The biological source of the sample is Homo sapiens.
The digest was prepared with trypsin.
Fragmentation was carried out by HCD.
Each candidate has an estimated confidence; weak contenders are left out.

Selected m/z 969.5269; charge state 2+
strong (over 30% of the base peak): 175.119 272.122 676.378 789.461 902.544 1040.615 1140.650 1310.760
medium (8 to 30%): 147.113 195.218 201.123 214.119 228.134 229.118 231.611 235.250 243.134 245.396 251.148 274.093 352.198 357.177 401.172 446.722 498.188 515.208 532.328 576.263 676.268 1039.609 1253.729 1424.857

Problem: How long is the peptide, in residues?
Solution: Number of residues: 17.

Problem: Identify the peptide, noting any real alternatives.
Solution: [Carbamyl]-DLENLGLTHLIGSPFLR, 99%

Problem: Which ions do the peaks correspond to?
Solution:
y1 175.119
y4 532.328
y6 676.378
y7 789.461
y8 902.544
y9 1039.609
y10 1140.650
y11 1253.729
y12 1310.760
b2 272.122
b3 401.172
b4 515.208
b4-NH3 498.188
int. NL 228.134
int. LE 243.134
int. HL 251.148
int. LTH 352.198
int. LEN 357.177

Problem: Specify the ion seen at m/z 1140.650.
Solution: m/z 1140.650 is identified as y10, representing the last 10 residues (THLIGSPFLR), charge 1+.